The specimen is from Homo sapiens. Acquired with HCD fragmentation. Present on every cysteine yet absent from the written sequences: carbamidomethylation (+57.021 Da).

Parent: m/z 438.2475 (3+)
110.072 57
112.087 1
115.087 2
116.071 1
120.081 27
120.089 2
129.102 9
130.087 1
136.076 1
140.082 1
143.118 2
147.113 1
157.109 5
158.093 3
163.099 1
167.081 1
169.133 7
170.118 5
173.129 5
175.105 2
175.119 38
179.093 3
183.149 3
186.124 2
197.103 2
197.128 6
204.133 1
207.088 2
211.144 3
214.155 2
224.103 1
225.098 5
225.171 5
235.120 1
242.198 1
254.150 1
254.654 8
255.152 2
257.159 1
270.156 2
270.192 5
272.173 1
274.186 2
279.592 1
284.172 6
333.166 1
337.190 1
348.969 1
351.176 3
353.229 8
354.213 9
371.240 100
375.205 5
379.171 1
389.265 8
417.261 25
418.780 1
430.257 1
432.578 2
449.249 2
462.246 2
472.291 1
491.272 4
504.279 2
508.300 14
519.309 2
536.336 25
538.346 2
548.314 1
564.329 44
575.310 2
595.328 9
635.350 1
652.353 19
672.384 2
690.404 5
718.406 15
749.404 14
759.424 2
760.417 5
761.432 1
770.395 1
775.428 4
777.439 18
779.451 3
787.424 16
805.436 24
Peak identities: y1 +R (175.12) | y2 +V (274.19) | y3 +P (371.24) | y3(2+) (186.12) | y4 +H (508.30) | y4(2+) (254.65) | y5 +S (595.33) | y6 +G (652.35) | y7 +P (749.40) | y7(2+) (375.21) | b2 +RI (270.19) | b3 +F (417.26) | b4 +F (564.33) | b6 +PG (718.41) | b7 +S (805.44) | y1-18 (157.11) | y1-17 (158.09) | y2-17 (257.16) | y3-18 (353.23) | y3-17 (354.21) | y4-17 (491.27) | b7-18 (787.42) | a2 (242.20) | a3 (389.27) | a4 (536.34) | a6 (690.40) | a7 (777.44) | int PV-28 (169.13) | int SH-28 (197.10) | int PV (197.13) | int SH-18 (207.09) | int SH (225.10) | int HP (235.12) | int PGSH (379.17) | imm. H (110.07) | imm. R-17 (112.09) | imm. F (120.08)
Ranking:
* RIFFPGSHPVR	0.99
Modifications: none; Chemical formula: C62H93N19O13; Share of listed intensity explained: 83%; From protein: Histone-lysine N-methyltransferase SMYD3 (SMYD3, Q9H7B4); Residues: 359-369; Organism: Homo sapiens